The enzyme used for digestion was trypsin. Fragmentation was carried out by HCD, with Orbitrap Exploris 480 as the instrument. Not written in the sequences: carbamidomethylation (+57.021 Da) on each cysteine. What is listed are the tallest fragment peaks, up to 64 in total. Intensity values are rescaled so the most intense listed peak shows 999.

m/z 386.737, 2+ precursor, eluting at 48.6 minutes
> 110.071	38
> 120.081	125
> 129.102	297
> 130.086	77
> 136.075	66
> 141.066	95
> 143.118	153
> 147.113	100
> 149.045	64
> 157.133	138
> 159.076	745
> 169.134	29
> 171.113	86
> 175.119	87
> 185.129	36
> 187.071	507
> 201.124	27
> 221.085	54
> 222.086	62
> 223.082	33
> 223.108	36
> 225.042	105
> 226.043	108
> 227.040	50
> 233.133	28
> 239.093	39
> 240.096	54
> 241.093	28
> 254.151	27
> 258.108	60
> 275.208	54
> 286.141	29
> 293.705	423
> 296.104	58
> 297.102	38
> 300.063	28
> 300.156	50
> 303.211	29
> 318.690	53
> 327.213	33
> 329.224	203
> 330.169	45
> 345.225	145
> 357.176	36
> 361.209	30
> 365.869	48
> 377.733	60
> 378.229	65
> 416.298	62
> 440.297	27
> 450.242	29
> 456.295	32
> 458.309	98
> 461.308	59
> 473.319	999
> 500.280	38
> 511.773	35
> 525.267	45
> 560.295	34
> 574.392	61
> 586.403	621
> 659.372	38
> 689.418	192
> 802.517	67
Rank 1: DALGLRK
Estimated confidence: 99%
Runners-up: -
Calculated monoisotopic mass: 771.4603 Da
Intensity explained: 65%
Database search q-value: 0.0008
Precursor neutral mass: 771.459 Da
Specificity: one end was not made by the enzyme
Stretches of unproven order: none
Fragment matches:
y4: 473.32
a2: 159.08
y5: 586.40
b2: 187.07
y5 2+: 293.71
y1-H2O: 129.10
y6 2+: 329.22
int. LG-CO: 143.12
int. AL-CO: 157.13
y1: 147.11
int. LG: 171.11
y1-NH3: 130.09
y3: 416.30
precursor-H2O 2+: 377.73
b3: 300.16
int. AL: 185.13
b4: 357.18
int. GLR: 327.21
y4-NH3: 456.30
y2: 303.21
int. LGLR: 440.30